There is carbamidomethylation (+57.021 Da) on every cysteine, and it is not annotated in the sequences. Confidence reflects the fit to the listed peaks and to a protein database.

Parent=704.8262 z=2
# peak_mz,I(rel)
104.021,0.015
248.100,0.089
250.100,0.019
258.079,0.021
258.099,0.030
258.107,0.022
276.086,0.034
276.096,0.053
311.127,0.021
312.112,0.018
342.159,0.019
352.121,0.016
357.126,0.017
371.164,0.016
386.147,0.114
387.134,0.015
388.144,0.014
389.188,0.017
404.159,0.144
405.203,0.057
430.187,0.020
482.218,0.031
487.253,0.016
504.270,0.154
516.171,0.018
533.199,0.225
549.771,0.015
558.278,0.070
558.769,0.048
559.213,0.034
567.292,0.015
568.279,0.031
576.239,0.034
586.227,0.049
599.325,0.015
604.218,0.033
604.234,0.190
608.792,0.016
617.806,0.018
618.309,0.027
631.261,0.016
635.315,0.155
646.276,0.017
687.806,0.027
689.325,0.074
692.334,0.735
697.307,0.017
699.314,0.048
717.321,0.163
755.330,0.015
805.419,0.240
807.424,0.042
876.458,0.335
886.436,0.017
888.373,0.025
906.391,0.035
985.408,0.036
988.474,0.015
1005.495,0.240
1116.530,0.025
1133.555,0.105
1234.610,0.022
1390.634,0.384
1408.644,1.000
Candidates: {"(carb)-MTQEALGMVETR": "favoured, 80%"}
Measured neutral mass: 1407.638 Da
Fragment assignments:
- 405.203: y3
- 504.270: y4
- 635.315: y5
- 692.334: y6
- 805.419: y7
- 876.458: y8
- 1005.495: y9
- 1133.555: y10
- 1234.610: y11
- 617.806: y11++
- 276.096: b2
- 404.159: b3
- 533.199: b4
- 604.234: b5
- 717.321: b6
- 487.253: y4-NH3
- 988.474: y9-NH3
- 1116.530: y10-NH3
- 558.278: y10-H2O++
- 558.769: y10-NH3++
- 608.792: y11-H2O++
- 386.147: b3-H2O
- 387.134: b3-NH3
- 516.171: b4-NH3
- 586.227: b5-H2O
- 699.314: b6-H2O
- 248.100: a2
- 576.239: a5
- 689.325: a6
- 1408.644: precursor
- 258.107: QE internal
- 430.187: TQEA internal
- 618.309: y11++ iso1

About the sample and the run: The digestion used trypsin.